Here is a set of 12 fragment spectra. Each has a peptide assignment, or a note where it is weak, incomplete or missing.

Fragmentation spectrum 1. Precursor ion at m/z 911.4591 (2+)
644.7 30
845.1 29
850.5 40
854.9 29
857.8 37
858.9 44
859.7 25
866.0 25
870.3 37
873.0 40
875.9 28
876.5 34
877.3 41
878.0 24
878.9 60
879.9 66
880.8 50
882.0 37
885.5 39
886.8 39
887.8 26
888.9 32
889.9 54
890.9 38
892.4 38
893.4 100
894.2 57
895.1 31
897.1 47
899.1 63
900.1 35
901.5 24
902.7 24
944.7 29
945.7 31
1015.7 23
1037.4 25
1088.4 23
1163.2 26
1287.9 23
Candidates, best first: unassigned

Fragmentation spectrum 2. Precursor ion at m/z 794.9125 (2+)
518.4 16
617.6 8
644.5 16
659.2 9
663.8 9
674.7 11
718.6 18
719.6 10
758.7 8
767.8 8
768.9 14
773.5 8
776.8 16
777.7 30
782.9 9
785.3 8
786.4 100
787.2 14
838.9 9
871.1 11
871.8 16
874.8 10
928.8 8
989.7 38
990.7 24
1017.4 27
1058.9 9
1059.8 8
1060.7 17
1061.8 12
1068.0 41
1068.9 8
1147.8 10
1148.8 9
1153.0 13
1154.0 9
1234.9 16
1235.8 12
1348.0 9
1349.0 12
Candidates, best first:
1. QILSSAN[Deamidated]GVTVIDDR (0.98)
Calculated monoisotopic mass: 1587.8104 Da
Backbone bonds with an ion: 9 of 14
Assigned peaks: 518.4 is y4, 617.6 is y5, 674.7 is y13²⁺, 718.6 is y6, 719.6 is y6+i, 786.4 is p-H2O²⁺, 871.8 is b9, 874.8 is y8, 989.7 is y9, 990.7 is y9+i, 1060.7 is y10, 1061.8 is y10+i, 1147.8 is y11, 1148.8 is y11+i, 1234.9 is y12, 1235.8 is y12+i, 1348.0 is y13

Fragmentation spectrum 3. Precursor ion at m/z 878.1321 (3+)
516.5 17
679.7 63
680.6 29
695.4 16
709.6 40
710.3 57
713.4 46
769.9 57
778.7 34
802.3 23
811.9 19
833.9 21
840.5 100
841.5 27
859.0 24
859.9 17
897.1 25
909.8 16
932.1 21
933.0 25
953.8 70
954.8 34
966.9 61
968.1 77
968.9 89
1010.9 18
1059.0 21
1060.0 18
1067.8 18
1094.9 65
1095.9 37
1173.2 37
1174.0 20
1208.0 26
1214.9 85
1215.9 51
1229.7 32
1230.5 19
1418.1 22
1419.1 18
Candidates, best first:
1. AVGGGGLDAAALGGM[Oxidation]PLLQ[Deamidated]STVYEVLR (0.55)
2. anything else (0.45)
Assigned peaks: 516.5 is y4, 679.7 is y5, 710.3 is y12²⁺, 769.9 is b18²⁺, 778.7 is y6, 840.5 is y15²⁺ or b11, 897.1 is y16²⁺, 933.0 is y17²⁺, 953.8 is b12, 954.8 is b12+i, 966.9 is y8, 968.1 is y18²⁺, 1010.9 is b13, 1067.8 is b14, 1095.9 is y9, 1173.2 is b25²⁺, 1214.9 is b15, 1215.9 is b15+i, 1229.7 is b26²⁺

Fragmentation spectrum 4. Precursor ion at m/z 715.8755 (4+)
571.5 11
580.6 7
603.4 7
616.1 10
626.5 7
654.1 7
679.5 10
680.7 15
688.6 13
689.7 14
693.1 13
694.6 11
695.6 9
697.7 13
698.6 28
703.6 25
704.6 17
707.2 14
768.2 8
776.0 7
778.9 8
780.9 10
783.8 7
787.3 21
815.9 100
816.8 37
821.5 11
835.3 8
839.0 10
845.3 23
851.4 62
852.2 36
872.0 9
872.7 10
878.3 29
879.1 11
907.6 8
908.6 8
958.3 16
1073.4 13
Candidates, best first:
1. DIVAQIAYATIAGDVIM[Oxidation]AAAYAHELPR as its M+1 isotope (0.70)
2. anything else (0.30)
Assigned peaks: 787.3 is y14²⁺, 815.9 is y15²⁺, 851.4 is y16²⁺, 907.6 is y17²⁺, 958.3 is y18²⁺

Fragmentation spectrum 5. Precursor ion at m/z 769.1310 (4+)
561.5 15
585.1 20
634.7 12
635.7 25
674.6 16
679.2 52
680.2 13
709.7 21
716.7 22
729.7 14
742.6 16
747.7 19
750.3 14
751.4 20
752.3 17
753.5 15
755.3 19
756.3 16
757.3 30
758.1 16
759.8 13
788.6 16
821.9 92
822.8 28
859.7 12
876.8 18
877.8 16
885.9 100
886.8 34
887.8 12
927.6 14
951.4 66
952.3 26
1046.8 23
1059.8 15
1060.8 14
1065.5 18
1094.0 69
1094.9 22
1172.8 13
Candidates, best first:
1. KDAFVINVGDLMQVWSN[Deamidated]DLYHSVEHR (0.80)
2. KDAFVINVGDLMQ[Deamidated]VWSNDLYHSVEHR (0.05)
3. anything else (0.15)
Assigned peaks, taking the likeliest candidate: 561.5 is b5, 679.2 is y11²⁺, 716.7 is b13²⁺, 821.9 is y13²⁺, 885.9 is y14²⁺, 927.6 is y7 or b9-NH3, 951.4 is y15²⁺, 1094.0 is y18²⁺

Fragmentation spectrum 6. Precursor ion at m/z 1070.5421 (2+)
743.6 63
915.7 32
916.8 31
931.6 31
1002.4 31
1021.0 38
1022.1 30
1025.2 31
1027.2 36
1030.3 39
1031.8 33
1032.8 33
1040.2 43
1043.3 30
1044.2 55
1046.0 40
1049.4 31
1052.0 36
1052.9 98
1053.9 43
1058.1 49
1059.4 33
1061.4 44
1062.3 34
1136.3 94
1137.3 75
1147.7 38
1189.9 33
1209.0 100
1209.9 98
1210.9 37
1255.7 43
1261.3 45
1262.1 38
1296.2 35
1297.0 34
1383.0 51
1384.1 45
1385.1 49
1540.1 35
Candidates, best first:
1. HSFGNTISSPPVTAPYNPPR as its M+1 isotope (0.60)
2. anything else (0.40)
Assigned peaks: 743.6 is y6, 915.7 is y8, 931.6 is b9, 1061.4 is p-H2O²⁺, 1209.0 is y11, 1383.0 is y13, 1384.1 is y13+i

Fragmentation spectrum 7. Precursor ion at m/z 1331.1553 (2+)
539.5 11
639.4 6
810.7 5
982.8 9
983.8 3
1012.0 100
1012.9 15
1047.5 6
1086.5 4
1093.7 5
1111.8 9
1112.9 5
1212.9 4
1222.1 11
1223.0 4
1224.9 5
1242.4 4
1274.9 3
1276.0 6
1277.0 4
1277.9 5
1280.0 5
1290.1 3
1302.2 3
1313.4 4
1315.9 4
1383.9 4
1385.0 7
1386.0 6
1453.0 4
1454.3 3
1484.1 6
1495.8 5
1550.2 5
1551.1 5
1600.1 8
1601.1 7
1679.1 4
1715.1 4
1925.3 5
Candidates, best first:
1. AFWYAPPLDFLDIEGDGVDGPLPR as its M+1 isotope (0.99)
Calculated monoisotopic mass: 2659.2959 Da
Backbone bonds with an ion: 12 of 23
Assigned peaks: 539.5 is y5, 639.4 is b5, 810.7 is y8, 982.8 is y10, 983.8 is y10+i, 1012.0 is y19²⁺, 1047.5 is y20²⁺, 1093.7 is y11-H2O, 1111.8 is y11, 1112.9 is y11+i, 1212.9 is y22-H2O²⁺, 1222.1 is y22²⁺, 1224.9 is y12, 1453.0 is y14, 1550.2 is b13, 1551.1 is b13+i, 1600.1 is y15, 1601.1 is y15+i, 1679.1 is b14, 1715.1 is y16, 1925.3 is y18

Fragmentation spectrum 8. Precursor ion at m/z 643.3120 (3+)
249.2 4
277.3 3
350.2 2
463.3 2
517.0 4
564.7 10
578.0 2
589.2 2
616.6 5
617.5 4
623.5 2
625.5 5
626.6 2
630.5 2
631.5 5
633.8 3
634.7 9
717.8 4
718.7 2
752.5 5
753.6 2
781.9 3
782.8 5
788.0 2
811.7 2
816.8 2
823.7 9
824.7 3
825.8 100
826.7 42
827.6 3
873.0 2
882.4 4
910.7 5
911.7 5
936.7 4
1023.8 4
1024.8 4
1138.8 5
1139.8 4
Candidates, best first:
1. YISEEQWGWYPRPSK as its M+2 isotope (0.45)
2. anything else (0.55)
Assigned peaks: 249.2 is a2, 277.3 is b2, 781.9 is y12²⁺, 825.8 is y13²⁺, 873.0 is y14-H2O²⁺

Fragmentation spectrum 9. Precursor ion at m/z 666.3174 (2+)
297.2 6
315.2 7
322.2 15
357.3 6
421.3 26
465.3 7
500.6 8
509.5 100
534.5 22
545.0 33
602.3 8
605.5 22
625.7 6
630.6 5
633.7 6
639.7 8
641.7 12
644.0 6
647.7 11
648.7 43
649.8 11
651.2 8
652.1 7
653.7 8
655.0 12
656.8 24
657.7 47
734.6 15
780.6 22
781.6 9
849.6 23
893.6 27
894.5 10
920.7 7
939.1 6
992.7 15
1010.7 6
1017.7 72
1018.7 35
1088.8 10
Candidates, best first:
1. ENAPADEALVM[Oxidation]R (0.99)
Calculated monoisotopic mass: 1330.6187 Da
Backbone bonds with an ion: 10 of 11
Assigned peaks: 297.2 is b3-H2O, 315.2 is b3, 322.2 is y2, 421.3 is y3, 465.3 is b5-H2O, 500.6 is y9-H2O²⁺, 509.5 is y9²⁺, 534.5 is y4, 545.0 is y10²⁺, 602.3 is y11²⁺, 605.5 is y5, 657.7 is p-H2O²⁺, 734.6 is y6, 849.6 is y7, 893.6 is b9-H2O, 920.7 is y8, 992.7 is b10-H2O, 1010.7 is b10, 1017.7 is y9, 1018.7 is y9+i, 1088.8 is y10

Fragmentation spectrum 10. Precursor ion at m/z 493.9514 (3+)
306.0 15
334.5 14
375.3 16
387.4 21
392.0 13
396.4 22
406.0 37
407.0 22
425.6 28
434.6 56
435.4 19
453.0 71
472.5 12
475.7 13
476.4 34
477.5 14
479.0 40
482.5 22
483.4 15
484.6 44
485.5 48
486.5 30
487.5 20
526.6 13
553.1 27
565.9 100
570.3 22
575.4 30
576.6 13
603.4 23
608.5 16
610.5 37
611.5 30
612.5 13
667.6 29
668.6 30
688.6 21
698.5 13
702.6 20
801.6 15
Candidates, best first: unknown

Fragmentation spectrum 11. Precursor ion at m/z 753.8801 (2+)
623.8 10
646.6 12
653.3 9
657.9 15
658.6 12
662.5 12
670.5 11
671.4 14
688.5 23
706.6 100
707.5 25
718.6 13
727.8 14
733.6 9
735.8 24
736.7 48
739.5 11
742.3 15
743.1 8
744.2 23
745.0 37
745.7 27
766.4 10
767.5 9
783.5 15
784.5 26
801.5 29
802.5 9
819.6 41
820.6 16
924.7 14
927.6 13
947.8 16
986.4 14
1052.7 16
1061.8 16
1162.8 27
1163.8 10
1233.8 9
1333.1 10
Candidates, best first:
1. NTETNQIN[Deamidated]GFIVR (0.90)
Calculated monoisotopic mass: 1505.7474 Da
Backbone bonds with an ion: 7 of 12
Assigned peaks: 646.6 is y11²⁺, 670.5 is b6-H2O, 671.4 is b6-NH3, 688.5 is b6, 706.6 is y6, 707.5 is y6+i, 745.0 is p-H2O²⁺, 783.5 is b7-H2O, 784.5 is b7-NH3, 801.5 is b7, 802.5 is b7+i, 819.6 is y7, 820.6 is y7+i, 947.8 is y8, 1061.8 is y9, 1162.8 is y10, 1163.8 is y10+i, 1233.8 is b11

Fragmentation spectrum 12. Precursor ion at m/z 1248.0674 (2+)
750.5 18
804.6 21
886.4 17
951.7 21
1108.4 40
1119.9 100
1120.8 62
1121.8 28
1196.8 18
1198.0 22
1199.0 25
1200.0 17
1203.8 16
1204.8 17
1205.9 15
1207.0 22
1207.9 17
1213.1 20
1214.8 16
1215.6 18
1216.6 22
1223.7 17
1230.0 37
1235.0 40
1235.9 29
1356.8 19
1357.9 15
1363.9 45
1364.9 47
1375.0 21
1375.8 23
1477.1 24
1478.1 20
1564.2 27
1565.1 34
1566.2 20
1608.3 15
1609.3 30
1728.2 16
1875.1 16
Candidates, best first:
1. QSFAWM[Oxidation]YSIEDPAFSESPSGIK as its M+2 isotope (0.85)
2. anything else (0.15)
Calculated monoisotopic mass: 2492.1206 Da
Backbone bonds with an ion: 7 of 21
Assigned peaks: 750.5 is b6-NH3, 804.6 is y8, 951.7 is y9, 1119.9 is y11, 1120.8 is y11+i, 1235.0 is y12, 1235.9 is y12+i, 1356.8 is b11-H2O, 1363.9 is y13, 1364.9 is y13+i, 1375.0 is b11, 1477.1 is y14, 1478.1 is y14+i, 1564.2 is y15

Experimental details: The sample was prepared from Selaginella moellendorffii. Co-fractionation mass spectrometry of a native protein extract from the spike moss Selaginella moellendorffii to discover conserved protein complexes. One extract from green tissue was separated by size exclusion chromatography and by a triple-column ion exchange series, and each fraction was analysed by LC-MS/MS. Proteins were proteolysed with trypsin. Note that the instrument was Orbitrap Fusion Lumos. Fragment masses are of low resolution, good to about 0.5 m/z.